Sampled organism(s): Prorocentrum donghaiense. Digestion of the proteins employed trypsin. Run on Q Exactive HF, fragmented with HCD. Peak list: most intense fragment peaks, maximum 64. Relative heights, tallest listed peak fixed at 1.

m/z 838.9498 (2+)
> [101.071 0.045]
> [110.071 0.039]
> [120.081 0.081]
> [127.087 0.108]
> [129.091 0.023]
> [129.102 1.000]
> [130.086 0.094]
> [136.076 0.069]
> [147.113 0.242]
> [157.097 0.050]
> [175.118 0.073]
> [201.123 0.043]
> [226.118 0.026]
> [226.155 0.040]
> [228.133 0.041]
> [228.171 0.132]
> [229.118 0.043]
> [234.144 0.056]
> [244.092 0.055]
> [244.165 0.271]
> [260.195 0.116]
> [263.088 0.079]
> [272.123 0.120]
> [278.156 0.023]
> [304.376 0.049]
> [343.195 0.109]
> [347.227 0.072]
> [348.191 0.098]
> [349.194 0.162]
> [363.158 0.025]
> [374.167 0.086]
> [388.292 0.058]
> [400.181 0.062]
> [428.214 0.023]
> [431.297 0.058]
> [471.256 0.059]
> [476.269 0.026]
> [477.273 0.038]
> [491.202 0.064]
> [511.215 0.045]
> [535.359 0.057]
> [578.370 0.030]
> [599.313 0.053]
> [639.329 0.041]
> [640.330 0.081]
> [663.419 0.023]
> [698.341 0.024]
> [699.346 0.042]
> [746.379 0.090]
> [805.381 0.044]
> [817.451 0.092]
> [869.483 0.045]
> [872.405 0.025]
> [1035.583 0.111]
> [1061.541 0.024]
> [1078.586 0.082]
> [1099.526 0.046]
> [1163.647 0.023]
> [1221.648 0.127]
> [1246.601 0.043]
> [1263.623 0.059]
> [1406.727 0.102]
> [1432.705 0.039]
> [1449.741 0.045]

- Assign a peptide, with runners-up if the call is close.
  VKDQQGSEVQFK(+43.01)IK
Probability: 90%

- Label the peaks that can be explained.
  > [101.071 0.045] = imm(Q)
> [110.071 0.039] = unassigned
> [120.081 0.081] = imm(F)
> [127.087 0.108] = unassigned
> [129.091 0.023] = unassigned
> [129.102 1.000] = y1-H2O
> [130.086 0.094] = y1-NH3
> [136.076 0.069] = unassigned
> [147.113 0.242] = y1
> [157.097 0.050] = unassigned
> [175.118 0.073] = unassigned
> [201.123 0.043] = unassigned
> [226.118 0.026] = unassigned
> [226.155 0.040] = unassigned
> [228.133 0.041] = unassigned
> [228.171 0.132] = b2
> [229.118 0.043] = unassigned
> [234.144 0.056] = unassigned
> [244.092 0.055] = unassigned
> [244.165 0.271] = unassigned
> [260.195 0.116] = y2
> [263.088 0.079] = unassigned
> [272.123 0.120] = unassigned
> [278.156 0.023] = unassigned
> [304.376 0.049] = unassigned
> [343.195 0.109] = b3
> [347.227 0.072] = unassigned
> [348.191 0.098] = unassigned
> [349.194 0.162] = unassigned
> [363.158 0.025] = unassigned
> [374.167 0.086] = unassigned
> [388.292 0.058] = unassigned
> [400.181 0.062] = unassigned
> [428.214 0.023] = unassigned
> [431.297 0.058] = y3
> [471.256 0.059] = b4
> [476.269 0.026] = unassigned
> [477.273 0.038] = unassigned
> [491.202 0.064] = unassigned
> [511.215 0.045] = unassigned
> [535.359 0.057] = unassigned
> [578.370 0.030] = y4
> [599.313 0.053] = b5
> [639.329 0.041] = unassigned
> [640.330 0.081] = unassigned
> [663.419 0.023] = unassigned
> [698.341 0.024] = unassigned
> [699.346 0.042] = unassigned
> [746.379 0.090] = unassigned
> [805.381 0.044] = unassigned
> [817.451 0.092] = unassigned
> [869.483 0.045] = unassigned
> [872.405 0.025] = b8
> [1035.583 0.111] = unassigned
> [1061.541 0.024] = unassigned
> [1078.586 0.082] = y9
> [1099.526 0.046] = b10
> [1163.647 0.023] = unassigned
> [1221.648 0.127] = unassigned
> [1246.601 0.043] = b11
> [1263.623 0.059] = unassigned
> [1406.727 0.102] = unassigned
> [1432.705 0.039] = y12-NH3
> [1449.741 0.045] = y12

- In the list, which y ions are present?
  y1, y2, y3, y4, y9 and y12.